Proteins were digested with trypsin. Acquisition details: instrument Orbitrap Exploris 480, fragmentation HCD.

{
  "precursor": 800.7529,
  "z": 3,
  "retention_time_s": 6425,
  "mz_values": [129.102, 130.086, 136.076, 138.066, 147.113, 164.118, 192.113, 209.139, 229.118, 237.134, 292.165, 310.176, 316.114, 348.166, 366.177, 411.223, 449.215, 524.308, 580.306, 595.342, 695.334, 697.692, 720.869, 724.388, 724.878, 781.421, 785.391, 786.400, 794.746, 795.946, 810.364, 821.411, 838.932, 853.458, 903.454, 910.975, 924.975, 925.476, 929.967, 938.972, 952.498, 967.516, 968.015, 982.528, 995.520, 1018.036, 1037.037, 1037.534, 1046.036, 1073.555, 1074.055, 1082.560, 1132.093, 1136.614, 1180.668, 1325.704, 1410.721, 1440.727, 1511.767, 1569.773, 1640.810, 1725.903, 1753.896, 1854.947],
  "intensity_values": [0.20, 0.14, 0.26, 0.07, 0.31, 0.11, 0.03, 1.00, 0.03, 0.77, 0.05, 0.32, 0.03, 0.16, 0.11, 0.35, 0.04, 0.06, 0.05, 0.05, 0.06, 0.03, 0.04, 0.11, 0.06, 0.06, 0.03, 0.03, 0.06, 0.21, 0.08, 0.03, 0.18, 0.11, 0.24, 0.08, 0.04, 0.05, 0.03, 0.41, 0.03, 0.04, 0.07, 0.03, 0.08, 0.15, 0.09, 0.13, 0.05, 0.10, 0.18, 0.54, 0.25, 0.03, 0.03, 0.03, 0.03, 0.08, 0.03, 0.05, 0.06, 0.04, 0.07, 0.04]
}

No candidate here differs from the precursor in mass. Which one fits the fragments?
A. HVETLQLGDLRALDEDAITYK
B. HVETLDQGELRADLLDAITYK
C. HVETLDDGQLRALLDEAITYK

Answer C: HVETLDDGQLRALLDEAITYK. The counts of b and y ions that match are 18 for A, 20 for B and 27 for C.

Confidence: secure, 99%
Peak annotations:
- 129.102: y1-18
- 130.086: y1-17
- 136.076: immonium Y
- 147.113: y1
- 209.139: a2
- 229.118: internal-VE
- 237.134: b2
- 292.165: y2-18
- 310.176: y2
- 316.114: internal-DEA
- 366.177: b3
- 411.223: y3
- 449.215: b4-18
- 524.308: y4
- 580.306: b5
- 595.342: y5
- 695.334: b6
- 724.388: y6
- 724.878: b13^2
- 781.421: b14^2
- 794.746: prec-18^3
- 795.946: y14^2
- 810.364: b7
- 821.411: y7-18
- 838.932: b15^2
- 853.458: y15^2
- 903.454: b16^2
- 910.975: y16^2
- 929.967: b17-18^2
- 938.972: b17^2
- 952.498: y8
- 967.516: y17^2
- 968.015: y17^2+i
- 995.520: b18^2
- 1018.036: y18^2
- 1037.037: b19-18^2
- 1037.534: b19-17^2
- 1046.036: b19^2
- 1073.555: y19-18^2
- 1074.055: y19-17^2
- 1082.560: y19^2
- 1132.093: y20^2
- 1136.614: y10